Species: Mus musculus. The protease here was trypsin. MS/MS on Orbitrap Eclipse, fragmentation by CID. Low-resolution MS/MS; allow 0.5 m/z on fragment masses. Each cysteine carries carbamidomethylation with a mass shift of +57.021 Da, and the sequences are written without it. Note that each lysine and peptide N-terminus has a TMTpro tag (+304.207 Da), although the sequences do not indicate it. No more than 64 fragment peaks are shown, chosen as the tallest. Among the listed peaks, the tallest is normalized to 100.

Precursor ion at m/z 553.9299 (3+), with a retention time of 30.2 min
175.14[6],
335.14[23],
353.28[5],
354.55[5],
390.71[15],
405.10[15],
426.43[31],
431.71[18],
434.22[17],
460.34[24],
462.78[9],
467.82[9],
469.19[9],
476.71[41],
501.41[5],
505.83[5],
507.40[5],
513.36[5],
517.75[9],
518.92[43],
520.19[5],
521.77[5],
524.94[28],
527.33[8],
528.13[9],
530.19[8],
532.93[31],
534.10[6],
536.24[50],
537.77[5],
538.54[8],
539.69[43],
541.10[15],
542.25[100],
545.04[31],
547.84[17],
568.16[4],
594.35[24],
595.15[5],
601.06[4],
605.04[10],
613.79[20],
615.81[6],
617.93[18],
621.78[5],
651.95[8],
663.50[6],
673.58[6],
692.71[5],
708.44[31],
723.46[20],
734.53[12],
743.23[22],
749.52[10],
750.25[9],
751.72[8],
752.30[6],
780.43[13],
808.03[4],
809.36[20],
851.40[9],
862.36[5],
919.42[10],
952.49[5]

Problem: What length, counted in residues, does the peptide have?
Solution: 12 residues.

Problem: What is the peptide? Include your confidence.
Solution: TTSEGATNCVCR - 0.99

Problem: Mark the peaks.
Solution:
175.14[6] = y(1),
335.14[23] = y(2),
353.28[5] = unknown,
354.55[5] = unknown,
390.71[15] = unknown,
405.10[15] = y(6)(2+),
426.43[31] = b(6)(2+),
431.71[18] = y(7)-18(2+),
434.22[17] = y(3),
460.34[24] = y(8)-18(2+),
462.78[9] = unknown,
467.82[9] = b(7)-18(2+),
469.19[9] = y(8)(2+),
476.71[41] = b(7)(2+),
501.41[5] = unknown,
505.83[5] = unknown,
507.40[5] = b(2),
513.36[5] = unknown,
517.75[9] = unknown,
518.92[43] = unknown,
520.19[5] = unknown,
521.77[5] = unknown,
524.94[28] = b(8)-18(2+) or y(9)-18(2+),
527.33[8] = unknown,
528.13[9] = unknown,
530.19[8] = unknown,
532.93[31] = unknown,
534.10[6] = unknown,
536.24[50] = unknown,
537.77[5] = unknown,
538.54[8] = unknown,
539.69[43] = unknown,
541.10[15] = unknown,
542.25[100] = unknown,
545.04[31] = unknown,
547.84[17] = unknown,
568.16[4] = unknown,
594.35[24] = b(3) or y(4),
595.15[5] = unknown,
601.06[4] = unknown,
605.04[10] = b(9)-18(2+),
613.79[20] = b(9)(2+),
615.81[6] = unknown,
617.93[18] = unknown,
621.78[5] = unknown,
651.95[8] = unknown,
663.50[6] = b(10)(2+),
673.58[6] = unknown,
692.71[5] = unknown,
708.44[31] = y(5),
723.46[20] = b(4),
734.53[12] = b(11)-18(2+),
743.23[22] = b(11)(2+),
749.52[10] = unknown,
750.25[9] = unknown,
751.72[8] = unknown,
752.30[6] = unknown,
780.43[13] = b(5),
808.03[4] = unknown,
809.36[20] = y(6),
851.40[9] = b(6),
862.36[5] = y(7)-18,
919.42[10] = y(8)-18,
952.49[5] = b(7)

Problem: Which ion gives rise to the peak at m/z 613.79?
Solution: m/z 613.79 is due to b(9)(2+), that is, the first 9 residues (TTSEGATNC), charge 2+.

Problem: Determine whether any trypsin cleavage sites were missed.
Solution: No missed sites.